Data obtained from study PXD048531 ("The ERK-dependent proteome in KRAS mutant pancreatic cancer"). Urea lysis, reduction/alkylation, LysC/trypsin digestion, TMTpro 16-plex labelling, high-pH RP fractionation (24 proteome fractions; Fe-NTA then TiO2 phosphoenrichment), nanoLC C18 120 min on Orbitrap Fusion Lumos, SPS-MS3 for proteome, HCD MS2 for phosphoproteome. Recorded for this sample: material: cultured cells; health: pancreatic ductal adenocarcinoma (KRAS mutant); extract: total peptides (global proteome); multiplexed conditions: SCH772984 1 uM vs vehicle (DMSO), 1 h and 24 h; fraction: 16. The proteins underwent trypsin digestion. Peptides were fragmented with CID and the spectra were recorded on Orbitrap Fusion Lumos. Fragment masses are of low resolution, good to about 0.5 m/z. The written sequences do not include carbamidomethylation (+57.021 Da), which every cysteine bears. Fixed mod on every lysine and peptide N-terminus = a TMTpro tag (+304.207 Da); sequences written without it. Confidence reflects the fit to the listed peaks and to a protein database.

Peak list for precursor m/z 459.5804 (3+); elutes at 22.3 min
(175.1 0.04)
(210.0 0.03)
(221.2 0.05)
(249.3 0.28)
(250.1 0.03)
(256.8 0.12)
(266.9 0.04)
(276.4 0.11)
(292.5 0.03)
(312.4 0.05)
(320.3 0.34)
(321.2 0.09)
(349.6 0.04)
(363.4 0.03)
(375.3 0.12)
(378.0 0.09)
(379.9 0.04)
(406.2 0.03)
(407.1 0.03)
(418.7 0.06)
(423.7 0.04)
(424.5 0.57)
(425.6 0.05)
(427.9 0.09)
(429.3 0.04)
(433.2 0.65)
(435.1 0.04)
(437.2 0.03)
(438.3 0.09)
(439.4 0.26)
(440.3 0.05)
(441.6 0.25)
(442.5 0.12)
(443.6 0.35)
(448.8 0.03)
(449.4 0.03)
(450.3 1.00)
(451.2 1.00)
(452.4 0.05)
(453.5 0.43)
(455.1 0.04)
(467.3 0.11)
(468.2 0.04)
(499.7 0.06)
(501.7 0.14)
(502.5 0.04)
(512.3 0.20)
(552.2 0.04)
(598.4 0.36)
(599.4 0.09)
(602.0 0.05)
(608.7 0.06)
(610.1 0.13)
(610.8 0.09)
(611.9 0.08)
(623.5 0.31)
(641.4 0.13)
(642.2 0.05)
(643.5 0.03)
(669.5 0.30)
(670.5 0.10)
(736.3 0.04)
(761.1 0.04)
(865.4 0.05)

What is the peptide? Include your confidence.
SCALEHVTR, 99%

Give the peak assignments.
175.1  y1
276.4  y2
375.3  y3
512.3  y4
256.8  y4 2+
641.4  y5
378.0  y6 2+
552.2  b2
623.5  b3
736.3  b4
433.2  b5 2+
501.7  b6 2+
602.0  b8 2+
424.5  b5-H2O 2+
642.2  y5 isotope

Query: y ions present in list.
y1, y2, y3, y4, y5 and y6.

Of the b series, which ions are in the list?
b2, b3, b4, b5, b6 and b8.

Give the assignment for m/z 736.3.
The m/z 736.3 peak is b4, meaning the first 4 residues (SCAL), charge 1+.